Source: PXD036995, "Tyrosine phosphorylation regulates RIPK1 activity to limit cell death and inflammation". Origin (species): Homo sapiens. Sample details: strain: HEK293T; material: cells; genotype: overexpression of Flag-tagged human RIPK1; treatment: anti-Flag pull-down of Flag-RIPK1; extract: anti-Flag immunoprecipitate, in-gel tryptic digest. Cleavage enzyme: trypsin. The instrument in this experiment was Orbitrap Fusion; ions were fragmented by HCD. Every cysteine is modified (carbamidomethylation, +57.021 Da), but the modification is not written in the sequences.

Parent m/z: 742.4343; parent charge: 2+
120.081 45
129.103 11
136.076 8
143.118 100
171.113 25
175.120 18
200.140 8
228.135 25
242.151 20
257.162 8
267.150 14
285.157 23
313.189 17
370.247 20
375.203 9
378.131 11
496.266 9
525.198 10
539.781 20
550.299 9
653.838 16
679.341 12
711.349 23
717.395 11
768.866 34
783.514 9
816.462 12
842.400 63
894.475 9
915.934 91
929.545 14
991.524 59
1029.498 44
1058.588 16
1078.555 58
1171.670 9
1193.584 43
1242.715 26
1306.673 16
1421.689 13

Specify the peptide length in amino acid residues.
It contains 13 residues.

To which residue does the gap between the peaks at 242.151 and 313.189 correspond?
For a gap of 71.038, the match is alanine (A), with residue mass 71.037.

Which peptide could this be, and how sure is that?
IQALELVQTLEAR
Probability: 99%
Alternatives: nothing close

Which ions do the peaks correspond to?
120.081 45 n/a
129.103 11 n/a
136.076 8 n/a
143.118 100 n/a
171.113 25 n/a
175.120 18 y1
200.140 8 n/a
228.135 25 n/a
242.151 20 b2
257.162 8 n/a
267.150 14 n/a
285.157 23 n/a
313.189 17 b3
370.247 20 n/a
375.203 9 y3
378.131 11 n/a
496.266 9 n/a
525.198 10 n/a
539.781 20 n/a
550.299 9 n/a
653.838 16 n/a
679.341 12 n/a
711.349 23 n/a
717.395 11 y6
768.866 34 n/a
783.514 9 n/a
816.462 12 y7
842.400 63 n/a
894.475 9 n/a
915.934 91 n/a
929.545 14 y8
991.524 59 n/a
1029.498 44 n/a
1058.588 16 y9
1078.555 58 n/a
1171.670 9 y10
1193.584 43 n/a
1242.715 26 y11
1306.673 16 n/a
1421.689 13 n/a
Likely interfering peptide: GIGGIFFDDLDSPSKEEVFR/3 at m/z 743.37, with 171.113 is b2, 228.135 is b3, 285.157 is b4, 550.299 is y4, 679.341 is y5, 894.475 is y7, 991.524 is y8, 1078.555 is y9, 1193.584 is y10, 1306.673 is y11, 1421.689 is y12